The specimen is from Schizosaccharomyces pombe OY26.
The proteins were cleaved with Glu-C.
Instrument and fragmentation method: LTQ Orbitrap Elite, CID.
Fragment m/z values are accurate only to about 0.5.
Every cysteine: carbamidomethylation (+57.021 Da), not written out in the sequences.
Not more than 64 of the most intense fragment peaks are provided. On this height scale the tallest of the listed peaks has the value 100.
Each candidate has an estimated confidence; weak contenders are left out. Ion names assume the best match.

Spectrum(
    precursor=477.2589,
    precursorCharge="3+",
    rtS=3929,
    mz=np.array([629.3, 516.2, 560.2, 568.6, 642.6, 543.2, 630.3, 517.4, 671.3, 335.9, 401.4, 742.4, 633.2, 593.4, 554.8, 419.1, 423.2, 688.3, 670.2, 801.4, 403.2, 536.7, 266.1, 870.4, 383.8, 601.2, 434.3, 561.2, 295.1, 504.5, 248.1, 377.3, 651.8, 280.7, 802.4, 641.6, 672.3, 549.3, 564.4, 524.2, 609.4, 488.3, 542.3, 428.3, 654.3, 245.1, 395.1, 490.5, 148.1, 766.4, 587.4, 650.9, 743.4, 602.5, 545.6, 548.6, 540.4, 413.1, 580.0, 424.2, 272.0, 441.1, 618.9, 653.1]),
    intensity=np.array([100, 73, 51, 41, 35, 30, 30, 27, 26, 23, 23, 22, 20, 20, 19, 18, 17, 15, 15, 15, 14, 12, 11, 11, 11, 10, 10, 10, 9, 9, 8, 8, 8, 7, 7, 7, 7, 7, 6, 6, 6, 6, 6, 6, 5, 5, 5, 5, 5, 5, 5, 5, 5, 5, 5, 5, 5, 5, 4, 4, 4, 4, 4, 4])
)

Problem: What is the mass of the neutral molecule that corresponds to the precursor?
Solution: Taking the proton mass 1.00728 off the m/z and then multiplying by 3 gives 1428.755 Da.

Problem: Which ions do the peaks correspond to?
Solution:
- 148.1: y1
- 295.1: y2
- 423.2: y3
- 560.2: y4
- 280.7: y4(2+)
- 688.3: y5
- 801.4: y6
- 401.4: y6(2+)
- 272.0: b2
- 403.2: b3
- 516.2: b4
- 629.3: b5
- 742.4: b6
- 870.4: b7
- 504.5: b8(2+)
- 568.6: b9(2+)
- 542.3: y4-18
- 543.2: y4-17
- 671.3: y5-17
- 424.2: y3+i
- 561.2: y4+i
- 630.3: b5+i
- 672.3: y5-17+i
- 743.4: b6+i
- 802.4: y6+i

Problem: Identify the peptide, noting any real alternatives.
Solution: RDMLILQHKFE
Posterior probability: 0.99
Other possibilities: none close

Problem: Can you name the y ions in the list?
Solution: y1, y2, y3, y4, y5 and y6.

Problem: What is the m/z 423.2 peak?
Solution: m/z 423.2: y3, the last 3 residues (KFE), charge 1+.

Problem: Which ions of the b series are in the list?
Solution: b2, b3, b4, b5, b6, b7, b8 and b9.